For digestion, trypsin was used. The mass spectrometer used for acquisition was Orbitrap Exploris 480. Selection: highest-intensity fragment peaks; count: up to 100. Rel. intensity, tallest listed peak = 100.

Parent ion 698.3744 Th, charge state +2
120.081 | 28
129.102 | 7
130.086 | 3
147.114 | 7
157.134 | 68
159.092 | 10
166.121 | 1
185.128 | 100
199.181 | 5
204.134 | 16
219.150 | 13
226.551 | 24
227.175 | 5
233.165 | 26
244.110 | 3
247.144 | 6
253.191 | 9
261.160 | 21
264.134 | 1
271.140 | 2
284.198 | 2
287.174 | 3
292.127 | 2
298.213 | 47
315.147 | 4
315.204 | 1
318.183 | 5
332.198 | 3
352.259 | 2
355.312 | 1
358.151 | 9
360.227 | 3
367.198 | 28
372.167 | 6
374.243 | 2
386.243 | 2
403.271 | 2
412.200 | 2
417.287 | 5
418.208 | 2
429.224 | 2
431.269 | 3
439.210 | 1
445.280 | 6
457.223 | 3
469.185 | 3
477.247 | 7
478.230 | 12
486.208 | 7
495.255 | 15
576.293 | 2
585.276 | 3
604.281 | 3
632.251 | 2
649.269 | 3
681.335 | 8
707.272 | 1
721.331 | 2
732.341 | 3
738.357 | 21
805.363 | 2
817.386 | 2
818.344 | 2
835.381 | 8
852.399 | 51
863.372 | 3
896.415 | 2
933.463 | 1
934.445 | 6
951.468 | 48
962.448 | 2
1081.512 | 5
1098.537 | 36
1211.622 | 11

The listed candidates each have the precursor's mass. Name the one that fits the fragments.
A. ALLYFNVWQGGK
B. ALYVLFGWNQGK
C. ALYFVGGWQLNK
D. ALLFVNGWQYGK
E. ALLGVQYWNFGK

Which one? D, ALLFVNGWQYGK. Per candidate, the matched b and y ions number 7 for A, 5 for B, 6 for C, 13 for D and 6 for E.

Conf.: almost certain
Fragment annotation: y1 = 147.114; y2 = 204.134; y3 = 367.198; y4 = 495.255; y5 = 681.335; y6 = 738.357; y7 = 852.399; y8 = 951.468; y9 = 1098.537; y10 = 1211.622; b2 = 185.128; b3 = 298.213; b4 = 445.280; y1-H2O = 129.102; y1-NH3 = 130.086; y4-H2O = 477.247; y4-NH3 = 478.230; y6-NH3 = 721.331; y7-NH3 = 835.381; y8-NH3 = 934.445; y9-NH3 = 1081.512; a2 = 157.134; a4 = 417.287; int. LL-CO = 199.181; int. FV-CO = 219.150; int. LL = 227.175; int. LF-CO = 233.165; int. GW = 244.110; int. FV = 247.144; int. LF = 261.160; int. QY-CO = 264.134; int. VNG = 271.140; int. QY = 292.127; int. WQ = 315.147; int. NGW = 358.151; int. LFV = 360.227; int. GWQ = 372.167; int. LLF = 374.243; int. FVNG = 418.208; int. VNGW = 457.223; int. NGWQ = 486.208; imm F = 120.081; imm W = 159.092